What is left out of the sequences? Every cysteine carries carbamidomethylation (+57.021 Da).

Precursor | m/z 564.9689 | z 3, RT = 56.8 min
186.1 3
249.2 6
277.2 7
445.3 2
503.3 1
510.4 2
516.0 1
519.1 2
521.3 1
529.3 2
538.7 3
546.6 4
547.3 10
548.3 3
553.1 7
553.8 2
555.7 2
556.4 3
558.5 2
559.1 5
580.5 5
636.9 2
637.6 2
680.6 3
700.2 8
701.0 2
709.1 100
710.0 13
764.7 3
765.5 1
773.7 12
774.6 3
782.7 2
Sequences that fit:
1. FEGSIYIHQIKTEK, 0.99
Modifications: none
Cleavages seen: 4 of 13
Protein match: Chaperonin GroEL (groEL, P0C923)
Location: 460-473
Fragment assignments: a2 (249.2), b2 (277.2), b9-18^2 (529.3), prec-18^3 (559.1), y9^2 (580.5), y10^2 (636.9), y11^2 (680.6), y12-18^2 or b12-18^2 (700.2), y12^2 (709.1), y13^2 or b13^2 (773.7)

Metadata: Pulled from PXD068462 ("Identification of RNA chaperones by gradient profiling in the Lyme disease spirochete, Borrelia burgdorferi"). Sample: Borreliella burgdorferi. Gradient profiling of Borrelia burgdorferi lysate on a glycerol gradient to find RNA-binding proteins that co-sediment with small RNAs and nascent mRNAs. Proteins in each gradient fraction of one lysate were identified by label-free LC-MS/MS; candidate proteins were then tested for RNA chaperone activity in vitro. Conditions of this sample: run type: fraction series; strain: B31-5A4; material: cell lysate; medium: BSK-II medium; extract: glycerol gradient 10-40% fraction; fraction: fraction 7. Protease: trypsin. Spectra were recorded on LTQ Orbitrap Velos using CID fragmentation. Low-resolution MS/MS; allow 0.5 m/z on fragment masses.